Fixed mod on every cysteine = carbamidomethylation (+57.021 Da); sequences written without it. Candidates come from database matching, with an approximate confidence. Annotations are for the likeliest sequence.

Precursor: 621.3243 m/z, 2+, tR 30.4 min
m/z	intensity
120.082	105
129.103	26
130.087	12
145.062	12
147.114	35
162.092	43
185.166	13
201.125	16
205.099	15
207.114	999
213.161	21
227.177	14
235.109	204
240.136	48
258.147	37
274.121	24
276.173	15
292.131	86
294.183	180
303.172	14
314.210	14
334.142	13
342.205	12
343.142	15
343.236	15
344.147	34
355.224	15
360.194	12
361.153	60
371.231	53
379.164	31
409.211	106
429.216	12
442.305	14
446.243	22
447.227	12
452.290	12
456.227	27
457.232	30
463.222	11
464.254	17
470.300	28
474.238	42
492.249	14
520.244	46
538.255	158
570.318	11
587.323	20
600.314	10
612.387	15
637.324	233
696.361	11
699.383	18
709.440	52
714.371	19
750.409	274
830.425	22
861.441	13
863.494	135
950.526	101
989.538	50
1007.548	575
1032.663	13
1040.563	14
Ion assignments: 147.11 = y(1) +K, 294.18 = y(2) +F, 409.21 = y(3) +D, 538.26 = y(4) +E, 637.32 = y(5) +V, 750.41 = y(6) +L, 863.49 = y(7) +L, 950.53 = y(8) +S, 1007.55 = y(9) +G, 235.11 = b(2) +SF, 292.13 = b(3) +G, 379.16 = b(4) +S, 492.25 = b(5) +L, 129.10 = y(1)-H2O, 130.09 = y(1)-NH3, 276.17 = y(2)-H2O, 520.24 = y(4)-H2O, 989.54 = y(9)-H2O, 274.12 = b(3)-H2O, 361.15 = b(4)-H2O, 474.24 = b(5)-H2O, 587.32 = b(6)-H2O, 207.11 = a(2), 464.25 = a(5), 145.06 = internal-GS, 185.17 = internal-LV-CO, 201.13 = internal-SL, 205.10 = internal-FG, 213.16 = internal-LV, 227.18 = internal-LL, 240.14 = internal-GSL-H2O, 258.15 = internal-GSL, 314.21 = internal-SLL, 342.21 = internal-LVE, 344.15 = internal-VED, 371.23 = internal-GSLL, 457.23 = internal-LVED, 120.08 = imm(F)
Candidate sequences:
* SFGSLLVEDFK (confidence 99%)
Elemental formula: C58H88N12O18
Calculated mass: 1240.6340 Da
Precursor error: +0.1 ppm
Explained intensity: 89%
Bond coverage: 9 of 10
Protein match: Small ribosomal subunit protein uS3 (rpsC, Q1Q151)
Species: Kuenenia stuttgartiensis
Neutral mass: 1240.634 Da
Order not shown by the fragments: S1-F2

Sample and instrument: The sample analysed here came from Candidatus Kuenenia stuttgartensis. Recorded for this sample: run type: fraction series; strain: CSTR1; material: cell extract; extract: size exclusion fraction F3 (0.5 mL); fraction: F3. The digestion used trypsin. MS2 spectra: HCD, acquired on Orbitrap Fusion.